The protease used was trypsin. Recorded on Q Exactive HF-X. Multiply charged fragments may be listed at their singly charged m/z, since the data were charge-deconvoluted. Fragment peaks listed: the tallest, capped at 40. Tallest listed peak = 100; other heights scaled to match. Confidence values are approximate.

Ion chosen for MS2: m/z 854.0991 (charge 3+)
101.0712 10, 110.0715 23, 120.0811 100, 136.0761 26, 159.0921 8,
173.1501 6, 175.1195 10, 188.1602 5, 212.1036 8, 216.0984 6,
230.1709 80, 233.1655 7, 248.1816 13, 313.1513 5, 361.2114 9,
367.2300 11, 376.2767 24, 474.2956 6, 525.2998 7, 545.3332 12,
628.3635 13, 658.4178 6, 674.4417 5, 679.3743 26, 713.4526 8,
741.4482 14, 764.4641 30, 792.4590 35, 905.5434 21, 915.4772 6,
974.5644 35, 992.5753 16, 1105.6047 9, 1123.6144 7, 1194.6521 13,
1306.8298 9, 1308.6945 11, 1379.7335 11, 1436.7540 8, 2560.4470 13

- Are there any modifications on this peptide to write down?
  Yes, a TMT 6/10/11-plex tag on the N-terminus.

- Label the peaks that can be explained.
  b1 at 367.2300; b3 at 525.2998; b5 at 679.3743; b6 at 792.4590; b7 at 905.5434; b8 at 992.5753; b9 at 1123.6144; b10 at 1194.6521; b11 at 1308.6945; b12 at 1379.7335; b13 at 1436.7540; b8-H2O at 974.5644; b9-H2O at 1105.6047; a6 at 764.4641; int PN at 212.1036; int NT at 216.0984; int PNT at 313.1513; imm. Q at 101.0712; imm. H at 110.0715; imm. F at 120.0811; tag ion at 230.1709

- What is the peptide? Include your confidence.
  {"[TMT6plex]-HTGPGILSMANAGPNTNGSQFFI": "confident"}

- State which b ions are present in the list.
  b1, b3, b5, b6, b7, b8, b9, b10, b11, b12 and b13.

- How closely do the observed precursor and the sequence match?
  Error +0.5 ppm vs. calculated m/z 854.0987.

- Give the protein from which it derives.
  Peptidyl-prolyl cis-trans isomerase A (PPIA, P62937), residues 92 to 114.